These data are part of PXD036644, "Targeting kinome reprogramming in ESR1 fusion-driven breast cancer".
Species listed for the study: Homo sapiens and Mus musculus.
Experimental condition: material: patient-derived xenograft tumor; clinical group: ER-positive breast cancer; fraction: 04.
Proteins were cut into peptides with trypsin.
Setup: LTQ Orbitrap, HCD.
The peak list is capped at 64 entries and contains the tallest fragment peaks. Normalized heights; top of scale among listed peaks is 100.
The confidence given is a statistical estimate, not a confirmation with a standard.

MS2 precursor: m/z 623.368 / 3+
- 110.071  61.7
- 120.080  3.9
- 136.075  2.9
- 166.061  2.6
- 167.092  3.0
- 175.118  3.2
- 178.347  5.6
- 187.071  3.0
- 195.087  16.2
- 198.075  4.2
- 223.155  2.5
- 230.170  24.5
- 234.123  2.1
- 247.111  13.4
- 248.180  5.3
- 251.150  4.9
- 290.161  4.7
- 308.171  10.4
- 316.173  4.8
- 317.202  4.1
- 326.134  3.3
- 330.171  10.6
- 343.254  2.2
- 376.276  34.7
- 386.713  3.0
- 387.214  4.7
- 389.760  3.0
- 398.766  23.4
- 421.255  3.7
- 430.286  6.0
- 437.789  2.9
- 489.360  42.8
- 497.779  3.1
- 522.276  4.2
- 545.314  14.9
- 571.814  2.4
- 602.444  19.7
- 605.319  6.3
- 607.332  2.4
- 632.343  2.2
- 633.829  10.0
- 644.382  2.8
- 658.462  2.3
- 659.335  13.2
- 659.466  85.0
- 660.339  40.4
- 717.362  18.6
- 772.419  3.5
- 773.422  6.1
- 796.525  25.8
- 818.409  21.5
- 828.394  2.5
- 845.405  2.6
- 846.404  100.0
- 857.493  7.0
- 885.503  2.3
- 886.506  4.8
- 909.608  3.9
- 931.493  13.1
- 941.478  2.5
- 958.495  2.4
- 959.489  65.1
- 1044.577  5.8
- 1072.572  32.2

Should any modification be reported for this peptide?
Yes, it has a TMT 6/10/11-plex tag on the N-terminus and a TMT 6/10/11-plex tag on K13.

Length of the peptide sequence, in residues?
Its length is 13 residues.

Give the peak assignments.
* 110.071 = Imm-H
* 167.092 = internal-HG-CO
* 187.071 = internal-GE
* 195.087 = internal-HG
* 223.155 = internal-LH-CO
* 230.170 = tag ion
* 251.150 = internal-LH
* 308.171 = internal-LHG
* 317.202 = b1
* 376.276 = y1
* 398.766 = y5(2+)
* 421.255 = internal-LLHG
* 430.286 = b2
* 489.360 = y2
* 545.314 = b3
* 602.444 = y3
* 605.319 = b9(2+)
* 632.343 = a4
* 633.829 = b10(2+)
* 659.466 = y4
* 660.339 = b4
* 717.362 = b5
* 796.525 = y5
* 818.409 = a6
* 828.394 = b6-H2O
* 846.404 = b6
* 909.608 = y6
* 931.493 = a7
* 941.478 = b7-H2O
* 959.489 = b7
* 1044.577 = a8
* 1072.572 = b8

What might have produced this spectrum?
[+229.1629]-SIDDGELLHGILK[+229.1629], secure

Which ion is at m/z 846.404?
The ion b6 gives the peak at m/z 846.404; it corresponds to the first 6 residues (SIDDGE), charge 1+.

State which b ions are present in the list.
b1, b2, b3, b4, b5, b6, b7, b8, b9 and b10.

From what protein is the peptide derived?
E3 ubiquitin-protein ligase listerin (LTN1, O94822, Homo sapiens), residues 1179 to 1191.

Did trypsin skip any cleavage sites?
None present.